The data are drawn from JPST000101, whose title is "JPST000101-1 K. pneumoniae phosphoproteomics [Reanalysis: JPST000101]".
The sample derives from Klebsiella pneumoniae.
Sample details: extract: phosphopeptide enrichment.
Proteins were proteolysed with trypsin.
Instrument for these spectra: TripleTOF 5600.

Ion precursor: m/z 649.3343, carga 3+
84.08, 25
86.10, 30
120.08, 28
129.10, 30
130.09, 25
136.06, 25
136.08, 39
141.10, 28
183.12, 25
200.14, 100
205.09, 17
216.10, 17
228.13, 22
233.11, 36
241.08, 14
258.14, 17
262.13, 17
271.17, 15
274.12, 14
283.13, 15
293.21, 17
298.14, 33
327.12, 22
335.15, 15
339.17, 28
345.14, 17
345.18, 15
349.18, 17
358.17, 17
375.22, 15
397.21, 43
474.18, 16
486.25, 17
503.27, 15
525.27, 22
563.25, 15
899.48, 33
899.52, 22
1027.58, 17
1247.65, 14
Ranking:
  NIFSGAEEAKPAEVQVEK [60%]
Observed mass: 1944.981 Da
Peak labels:
84.08,immonium K-NH3
86.10,immonium L/I
120.08,immonium F
130.09,y1-NH3
200.14,a2
216.10,int(SGA)
228.13,b2
258.14,y2-H2O
298.14,int(PAE)
345.14,int(SGAE)
358.17,b3-NH3
375.22,y3
397.21,int(PAEV)
486.25,y4-NH3
525.27,int(PAEVQ)
899.48,y8
1027.58,y9